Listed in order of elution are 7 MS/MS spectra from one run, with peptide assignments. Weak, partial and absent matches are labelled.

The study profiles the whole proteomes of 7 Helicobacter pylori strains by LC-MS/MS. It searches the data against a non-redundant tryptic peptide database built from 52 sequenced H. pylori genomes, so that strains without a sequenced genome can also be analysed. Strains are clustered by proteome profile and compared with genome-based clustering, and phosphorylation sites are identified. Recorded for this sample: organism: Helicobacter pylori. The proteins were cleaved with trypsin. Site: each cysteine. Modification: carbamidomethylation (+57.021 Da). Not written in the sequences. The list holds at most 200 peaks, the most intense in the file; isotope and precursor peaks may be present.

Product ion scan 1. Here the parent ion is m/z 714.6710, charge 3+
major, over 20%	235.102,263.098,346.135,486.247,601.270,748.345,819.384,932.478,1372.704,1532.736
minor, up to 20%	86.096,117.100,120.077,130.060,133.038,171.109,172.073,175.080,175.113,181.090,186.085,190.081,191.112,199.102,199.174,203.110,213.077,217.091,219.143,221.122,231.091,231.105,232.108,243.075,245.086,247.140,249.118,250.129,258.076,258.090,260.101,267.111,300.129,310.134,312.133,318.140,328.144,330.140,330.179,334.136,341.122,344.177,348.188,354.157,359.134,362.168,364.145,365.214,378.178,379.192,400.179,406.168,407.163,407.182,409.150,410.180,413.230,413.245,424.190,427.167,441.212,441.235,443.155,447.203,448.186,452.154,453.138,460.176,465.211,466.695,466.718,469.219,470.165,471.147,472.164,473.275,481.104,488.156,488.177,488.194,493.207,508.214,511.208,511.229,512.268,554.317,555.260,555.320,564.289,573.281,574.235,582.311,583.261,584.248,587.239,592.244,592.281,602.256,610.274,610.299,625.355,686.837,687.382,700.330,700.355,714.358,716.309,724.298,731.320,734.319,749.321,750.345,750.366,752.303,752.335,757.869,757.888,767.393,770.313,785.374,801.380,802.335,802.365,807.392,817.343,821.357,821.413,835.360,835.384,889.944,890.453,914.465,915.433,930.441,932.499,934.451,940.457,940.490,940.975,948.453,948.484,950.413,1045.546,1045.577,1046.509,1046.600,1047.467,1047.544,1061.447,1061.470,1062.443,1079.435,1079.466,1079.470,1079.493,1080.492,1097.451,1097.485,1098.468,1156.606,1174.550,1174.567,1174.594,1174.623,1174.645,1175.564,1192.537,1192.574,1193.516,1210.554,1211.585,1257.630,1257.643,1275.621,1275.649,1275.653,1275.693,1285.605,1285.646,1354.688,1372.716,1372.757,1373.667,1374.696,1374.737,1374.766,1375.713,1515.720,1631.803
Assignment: HEPFVDRGHHYVYVSDGK (prob. 90%)
Precursor mass error: -7.8 ppm
Explained intensity: 16%
Cleavages seen: 8 of 17
Precursor neutral mass: 2140.991 Da
Fragment assignments:
y7: 767.393
y8: 930.441
y13: 1532.736
y14: 1631.803
y15(2+): 889.944
b2: 267.111
b4: 511.229
b5: 610.299
b7(2+): 441.212
b13(2+): 819.384
y7-17: 750.366
y12-18(2+): 700.355
y13-17: 1515.720
y13-18(2+): 757.869
y14-18(2+): 807.392
b5-18: 592.281
b6-18(2+): 354.157
y15(2+)+i: 890.453

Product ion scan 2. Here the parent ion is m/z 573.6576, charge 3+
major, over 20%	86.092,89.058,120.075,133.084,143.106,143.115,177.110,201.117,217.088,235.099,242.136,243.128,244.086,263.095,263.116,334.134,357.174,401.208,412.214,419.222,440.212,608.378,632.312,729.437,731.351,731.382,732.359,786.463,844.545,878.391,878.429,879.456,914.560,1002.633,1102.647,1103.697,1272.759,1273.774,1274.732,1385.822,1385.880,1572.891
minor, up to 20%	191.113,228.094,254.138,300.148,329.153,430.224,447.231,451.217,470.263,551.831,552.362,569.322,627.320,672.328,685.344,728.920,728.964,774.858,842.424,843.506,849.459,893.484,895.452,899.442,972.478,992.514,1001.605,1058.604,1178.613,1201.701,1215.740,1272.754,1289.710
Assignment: FDAIGLTSALQDLVKK (prob. 90%)
Precursor mass error: -6.1 ppm
Explained intensity: 14%
Cleavages seen: 8 of 15
Precursor neutral mass: 1717.951 Da
Fragment assignments:
y8: 914.560
y9: 1001.605
y10: 1102.647
y10(2+): 551.831
y11: 1215.740
y11(2+): 608.378
y12: 1272.754
y13: 1385.822
y15(2+): 786.463
b3: 334.134
b4: 447.231
b15: 1572.891

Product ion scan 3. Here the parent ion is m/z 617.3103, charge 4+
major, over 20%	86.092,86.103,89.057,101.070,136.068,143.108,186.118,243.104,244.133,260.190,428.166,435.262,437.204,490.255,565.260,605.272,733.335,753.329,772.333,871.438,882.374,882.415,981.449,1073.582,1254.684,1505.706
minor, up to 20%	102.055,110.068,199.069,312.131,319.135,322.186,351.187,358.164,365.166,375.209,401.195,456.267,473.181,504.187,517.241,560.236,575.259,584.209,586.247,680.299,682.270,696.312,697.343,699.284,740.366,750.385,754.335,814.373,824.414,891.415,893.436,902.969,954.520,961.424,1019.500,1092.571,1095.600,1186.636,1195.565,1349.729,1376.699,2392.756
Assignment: NQMNASAIEIAHLLLNQDDDLK (prob. 90%)
Precursor mass error: -4.0 ppm
Explained intensity: 18%
Cleavages seen: 7 of 21
Precursor neutral mass: 2465.212 Da
Fragment assignments:
y4: 490.255
y5: 605.272
y6: 733.335
y10: 1186.636
y17(2+): 954.520
b2: 243.104
b13(2+): 697.343
y6-18(2+): 358.164
y12-18: 1376.699
b7-18: 699.284
imm Q: 101.070
imm E: 102.055
imm H: 110.068

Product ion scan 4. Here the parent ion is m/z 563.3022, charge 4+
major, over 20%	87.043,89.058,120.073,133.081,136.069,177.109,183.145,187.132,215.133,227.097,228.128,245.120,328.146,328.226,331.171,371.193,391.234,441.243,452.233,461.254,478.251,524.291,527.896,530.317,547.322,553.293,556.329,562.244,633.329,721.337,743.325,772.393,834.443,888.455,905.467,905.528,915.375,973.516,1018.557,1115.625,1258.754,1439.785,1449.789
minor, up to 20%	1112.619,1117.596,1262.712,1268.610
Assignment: TLIVFPETAYPIALENSPFK (prob. 90%)
Precursor mass error: -8.3 ppm
Explained intensity: 22%
Cleavages seen: 7 of 19
Precursor neutral mass: 2249.180 Da
Fragment assignments:
y3: 391.234
y6: 721.337
y7: 834.443
y8: 905.467
y9: 1018.557
y10: 1115.625
b3: 328.226
y8-17: 888.455
b10-18: 1117.596

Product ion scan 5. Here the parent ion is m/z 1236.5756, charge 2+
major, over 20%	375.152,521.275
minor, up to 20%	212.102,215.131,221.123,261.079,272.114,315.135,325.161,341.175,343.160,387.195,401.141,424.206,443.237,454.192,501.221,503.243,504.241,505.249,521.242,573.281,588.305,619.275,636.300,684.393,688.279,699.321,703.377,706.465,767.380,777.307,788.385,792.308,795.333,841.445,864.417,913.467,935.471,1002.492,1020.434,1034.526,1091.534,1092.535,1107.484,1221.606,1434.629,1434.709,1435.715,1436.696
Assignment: FTLGDMEMLDVEGVADIDPNYK (prob. 30%); or FTLGDMEMLDVEGVADLDPNYK (prob. 30%); or another sequence or form (prob. 40%)
Mass alone cannot separate the I and L versions.
Precursor neutral mass: 2471.137 Da
Fragment assignments for the leading candidate:
y4: 521.275
y5: 636.300
y7: 864.417
y8: 935.471
y9: 1034.526
y10: 1091.534
y13: 1434.709
y4-17: 504.241
y5-17: 619.275
y13+i: 1435.715

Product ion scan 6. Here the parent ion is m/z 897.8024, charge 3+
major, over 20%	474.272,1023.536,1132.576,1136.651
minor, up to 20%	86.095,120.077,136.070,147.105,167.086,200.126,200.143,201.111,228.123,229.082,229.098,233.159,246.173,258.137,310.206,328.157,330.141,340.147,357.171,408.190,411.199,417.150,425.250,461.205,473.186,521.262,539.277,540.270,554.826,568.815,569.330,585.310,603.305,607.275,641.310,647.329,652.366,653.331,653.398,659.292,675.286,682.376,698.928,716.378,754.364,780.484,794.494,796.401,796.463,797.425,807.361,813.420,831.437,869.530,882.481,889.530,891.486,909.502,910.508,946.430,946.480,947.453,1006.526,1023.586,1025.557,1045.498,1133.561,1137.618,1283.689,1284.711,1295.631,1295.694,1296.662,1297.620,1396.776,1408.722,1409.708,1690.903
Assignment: NIEKPVLDNIFLYSVDDLEPMVK (prob. 90%)
Precursor mass error: -0.9 ppm
Explained intensity: 47%
Cleavages seen: 11 of 22
Precursor neutral mass: 2690.385 Da
Fragment assignments:
y4: 474.272
y5: 603.305
y7: 831.437
y9: 1045.498
y10: 1132.576
y11: 1295.631
y12: 1408.722
b3: 357.171
b8: 909.502
b9: 1023.536
b10: 1136.651
b10(2+): 568.815
b11: 1283.689
b12: 1396.776
y5-18: 585.310
y7-18: 813.420
b3-17: 340.147
b8-18: 891.486
b9-17: 1006.526
a2: 200.143
int. PM: 229.098
int. DDLE: 473.186
int. PVLDN: 539.277
int. PVLDNI: 652.366
imm L/I: 86.095
b8+i: 910.508

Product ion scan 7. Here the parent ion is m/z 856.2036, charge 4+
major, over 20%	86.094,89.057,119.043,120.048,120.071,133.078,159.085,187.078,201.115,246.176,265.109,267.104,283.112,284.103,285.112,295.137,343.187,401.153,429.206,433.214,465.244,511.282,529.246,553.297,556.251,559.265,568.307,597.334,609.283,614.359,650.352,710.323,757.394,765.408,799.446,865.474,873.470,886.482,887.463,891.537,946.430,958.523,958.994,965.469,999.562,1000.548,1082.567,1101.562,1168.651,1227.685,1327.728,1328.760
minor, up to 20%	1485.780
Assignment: TTIGLFFGAQIAGQTWSTNVTDLLSGQRPDVK (prob. 60%); or another sequence or form (prob. 40%)
Precursor neutral mass: 3420.785 Da
Fragment assignments:
y5: 614.359
y7: 799.446
y8: 886.482
y9: 999.562
y11: 1227.685
y16(2+): 865.474
y20(2+): 1101.562
y5-17: 597.334
imm L/I: 86.094